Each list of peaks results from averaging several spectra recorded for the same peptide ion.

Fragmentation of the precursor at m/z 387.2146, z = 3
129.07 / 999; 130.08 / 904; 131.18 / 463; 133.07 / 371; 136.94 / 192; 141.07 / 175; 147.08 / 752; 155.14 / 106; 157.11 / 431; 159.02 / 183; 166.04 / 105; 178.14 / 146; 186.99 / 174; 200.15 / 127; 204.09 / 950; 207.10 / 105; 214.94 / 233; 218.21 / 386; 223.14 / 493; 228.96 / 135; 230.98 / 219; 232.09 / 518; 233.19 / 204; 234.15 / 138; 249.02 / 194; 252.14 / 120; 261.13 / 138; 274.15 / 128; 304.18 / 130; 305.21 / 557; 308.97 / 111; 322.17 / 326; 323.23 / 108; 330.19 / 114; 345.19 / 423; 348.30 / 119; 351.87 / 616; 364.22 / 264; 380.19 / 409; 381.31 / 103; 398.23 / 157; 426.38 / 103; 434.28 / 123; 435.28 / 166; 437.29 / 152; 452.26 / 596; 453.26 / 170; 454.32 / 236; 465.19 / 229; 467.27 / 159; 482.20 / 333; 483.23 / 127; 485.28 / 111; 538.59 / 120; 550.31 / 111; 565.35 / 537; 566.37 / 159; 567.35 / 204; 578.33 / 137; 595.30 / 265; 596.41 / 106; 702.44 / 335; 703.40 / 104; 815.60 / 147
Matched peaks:
* 147.08 = y1 +K
* 218.21 = y2 +A
* 305.21 = y3 +S
* 452.26 = y4 +F
* 565.35 = y5 +L
* 702.44 = y6 +H
* 351.87 = y6^2
* 815.60 = y7 +L
* 274.15 = b2 +LC(+57.02)
* 345.19 = b3 +A
* 595.30 = b5 +LH
* 129.07 = y1-H2O
* 200.15 = y2-H2O
* 434.28 = y4-H2O
* 453.26 = y4 isotope
* 566.37 = y5 isotope
* 596.41 = b5 isotope
* 703.40 = y6 isotope
First choice: LC(+57.02)ALHLFSAK, 99%
Mods: carbamidomethylation on C2; Molecular formula: C53H86N14O13S; Explained intensity: 38%; Backbone bonds with an ion: 8 of 9

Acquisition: The material is from Zea mays. Ion dissociation was performed by HCD. Fragments were measured at unit resolution, so match them within 0.5 m/z.